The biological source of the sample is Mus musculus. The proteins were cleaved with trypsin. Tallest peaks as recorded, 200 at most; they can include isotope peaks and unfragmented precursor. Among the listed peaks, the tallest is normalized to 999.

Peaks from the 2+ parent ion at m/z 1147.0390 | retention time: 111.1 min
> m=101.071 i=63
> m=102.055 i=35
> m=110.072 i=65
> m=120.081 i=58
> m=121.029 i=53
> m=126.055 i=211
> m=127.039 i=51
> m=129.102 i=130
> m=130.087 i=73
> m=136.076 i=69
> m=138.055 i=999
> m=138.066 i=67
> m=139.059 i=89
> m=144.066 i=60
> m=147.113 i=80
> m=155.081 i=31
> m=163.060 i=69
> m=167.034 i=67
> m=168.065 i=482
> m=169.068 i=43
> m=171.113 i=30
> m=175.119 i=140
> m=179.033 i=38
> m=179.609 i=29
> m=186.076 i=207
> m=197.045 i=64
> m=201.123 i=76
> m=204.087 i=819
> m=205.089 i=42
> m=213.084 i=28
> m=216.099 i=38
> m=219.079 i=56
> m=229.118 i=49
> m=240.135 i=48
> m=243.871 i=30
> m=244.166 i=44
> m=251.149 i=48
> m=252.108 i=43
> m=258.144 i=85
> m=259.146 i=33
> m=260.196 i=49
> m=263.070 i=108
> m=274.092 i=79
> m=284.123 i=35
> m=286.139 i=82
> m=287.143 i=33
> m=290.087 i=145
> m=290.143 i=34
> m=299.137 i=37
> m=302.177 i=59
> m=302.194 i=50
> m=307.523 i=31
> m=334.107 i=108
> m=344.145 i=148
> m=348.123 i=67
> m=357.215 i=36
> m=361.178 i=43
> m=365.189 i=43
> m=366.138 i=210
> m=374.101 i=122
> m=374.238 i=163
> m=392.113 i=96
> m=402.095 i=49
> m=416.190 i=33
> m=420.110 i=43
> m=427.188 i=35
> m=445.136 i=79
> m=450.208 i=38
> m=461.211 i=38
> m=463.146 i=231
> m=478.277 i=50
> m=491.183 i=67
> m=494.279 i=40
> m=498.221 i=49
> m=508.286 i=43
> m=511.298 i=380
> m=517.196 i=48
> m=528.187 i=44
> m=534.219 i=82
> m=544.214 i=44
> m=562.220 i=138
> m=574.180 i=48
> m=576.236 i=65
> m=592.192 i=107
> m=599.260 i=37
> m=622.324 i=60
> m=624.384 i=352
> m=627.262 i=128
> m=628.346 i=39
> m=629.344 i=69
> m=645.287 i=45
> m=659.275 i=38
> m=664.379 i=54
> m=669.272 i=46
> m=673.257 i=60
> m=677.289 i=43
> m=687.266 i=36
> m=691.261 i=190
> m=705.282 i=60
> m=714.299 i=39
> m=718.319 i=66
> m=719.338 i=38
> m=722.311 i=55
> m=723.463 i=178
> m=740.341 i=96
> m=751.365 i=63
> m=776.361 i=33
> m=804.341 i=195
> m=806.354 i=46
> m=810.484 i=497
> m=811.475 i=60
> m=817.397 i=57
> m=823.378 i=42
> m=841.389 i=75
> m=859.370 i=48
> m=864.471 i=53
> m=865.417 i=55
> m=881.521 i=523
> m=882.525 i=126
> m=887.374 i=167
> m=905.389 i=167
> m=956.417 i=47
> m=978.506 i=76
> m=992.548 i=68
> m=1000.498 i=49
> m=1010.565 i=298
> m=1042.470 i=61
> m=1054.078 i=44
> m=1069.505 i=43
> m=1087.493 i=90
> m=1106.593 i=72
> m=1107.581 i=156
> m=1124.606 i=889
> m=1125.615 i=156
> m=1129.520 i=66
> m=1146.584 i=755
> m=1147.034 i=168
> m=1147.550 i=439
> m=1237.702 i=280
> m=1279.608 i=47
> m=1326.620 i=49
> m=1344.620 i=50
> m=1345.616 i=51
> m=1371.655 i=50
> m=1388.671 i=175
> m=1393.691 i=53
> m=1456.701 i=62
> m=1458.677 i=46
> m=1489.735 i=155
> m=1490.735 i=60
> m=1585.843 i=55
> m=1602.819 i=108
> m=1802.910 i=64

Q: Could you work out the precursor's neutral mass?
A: 2292.063 Da; that is (m/z − 1.00728) times 2.

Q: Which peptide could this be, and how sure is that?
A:
- VEDM(ox)AELTC(triox)LNEASVLHNLK | 0.90

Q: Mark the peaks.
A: immonium E = 102.055; immonium H = 110.072; y1-H2O = 129.102; y1-NH3 = 130.087; y1 = 147.113; a2 = 201.123; internal M(ox)A = 219.079; b2 = 229.118; internal ASV-H2O = 240.135; internal LH = 251.149; internal HN = 252.108; internal ASV = 258.144; internal ASV 13C = 259.146; y2 = 260.196; internal DM(ox) = 263.070; internal DM(ox)A = 334.107; b3 = 344.145; internal M(ox)AE = 348.123; y3-NH3 = 357.215; internal EDM(ox)-H2O = 374.101; y3 = 374.238; internal EDM(ox) = 392.113; internal EDM(ox)A = 463.146; internal LHNL = 478.277; b4 = 491.183; y4-NH3 = 494.279; b5-CH4SO = 498.221; y4 = 511.298; b5-H2O = 544.214; b5 = 562.220; y5 = 624.384; b6-CH4SO = 627.262; b6-H2O = 673.257; b6 = 691.261; b7-CH4SO = 740.341; b7 = 804.341; y7 = 810.484; b8-CH4SO = 841.389; y8 = 881.521; y8 13C = 882.525; b8-H2O = 887.374; b8 = 905.389; y9-H2O = 992.548; y9 = 1010.565; y10-H2O = 1106.593; y10-NH3 = 1107.581; y10 = 1124.606; y10 13C = 1125.615; precursor²⁺ = 1147.034; y11 = 1237.702; y12-NH3 = 1371.655; y12 = 1388.671; y13 = 1489.735; y13 13C = 1490.735; y14 = 1602.819; y16 = 1802.910

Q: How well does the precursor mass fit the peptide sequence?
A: Using the theoretical m/z of 1147.0380, one obtains an error of +0.9 ppm.

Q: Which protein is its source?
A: Myosin-10 (Myh10, Q61879), residues 87 to 106 (not unique: other genes encoding it, 1).

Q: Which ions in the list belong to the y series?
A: y1, y2, y3, y4, y5, y7, y8, y9, y10, y11, y12, y13, y14 and y16.

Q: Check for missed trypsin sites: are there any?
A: None.